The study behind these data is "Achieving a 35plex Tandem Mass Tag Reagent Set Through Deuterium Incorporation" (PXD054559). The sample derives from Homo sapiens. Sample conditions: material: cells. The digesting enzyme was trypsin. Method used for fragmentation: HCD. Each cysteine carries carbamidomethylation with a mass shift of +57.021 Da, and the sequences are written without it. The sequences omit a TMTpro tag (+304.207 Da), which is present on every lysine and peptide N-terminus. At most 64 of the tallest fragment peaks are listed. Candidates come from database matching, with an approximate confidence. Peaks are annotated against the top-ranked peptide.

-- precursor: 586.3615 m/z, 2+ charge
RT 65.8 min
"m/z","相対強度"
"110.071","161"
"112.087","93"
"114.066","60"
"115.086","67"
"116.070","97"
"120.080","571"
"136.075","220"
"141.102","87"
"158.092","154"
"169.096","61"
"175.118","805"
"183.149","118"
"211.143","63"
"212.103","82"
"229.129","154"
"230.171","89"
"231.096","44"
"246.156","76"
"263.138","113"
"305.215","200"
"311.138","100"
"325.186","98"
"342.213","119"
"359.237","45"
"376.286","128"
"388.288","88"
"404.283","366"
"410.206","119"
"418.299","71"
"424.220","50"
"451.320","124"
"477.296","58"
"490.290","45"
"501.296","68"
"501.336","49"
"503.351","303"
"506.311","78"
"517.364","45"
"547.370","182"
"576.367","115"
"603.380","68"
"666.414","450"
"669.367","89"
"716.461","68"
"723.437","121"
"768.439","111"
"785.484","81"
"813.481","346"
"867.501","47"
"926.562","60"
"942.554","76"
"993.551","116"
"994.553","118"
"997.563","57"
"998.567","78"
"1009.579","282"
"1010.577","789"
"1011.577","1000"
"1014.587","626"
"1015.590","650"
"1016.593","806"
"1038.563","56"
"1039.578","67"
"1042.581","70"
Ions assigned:
112.087	Imm-R-17
120.080	Imm-F
136.075	Imm-Y
158.092	y1-17
175.118	y1
229.129	y2-17
246.156	y2
305.215	whole tag
342.213	y3-17
359.237	y3
376.286	a1
404.283	b1
410.206	internal VYF
424.220	internal YFL
503.351	b2
506.311	y4
666.414	b3
669.367	y5
768.439	y6
785.484	a4
813.481	b4
926.562	b5
Potential peptides:
1. VVYFLAR | secure
Matched intensity: 39%; Bond coverage: 6 of 6; Source protein: Sterol regulatory element-binding protein cleavage-activating protein (SCAP, Q12770); Residues: 506-512; Taxon: Homo sapiens; Observed mass: 1170.708 Da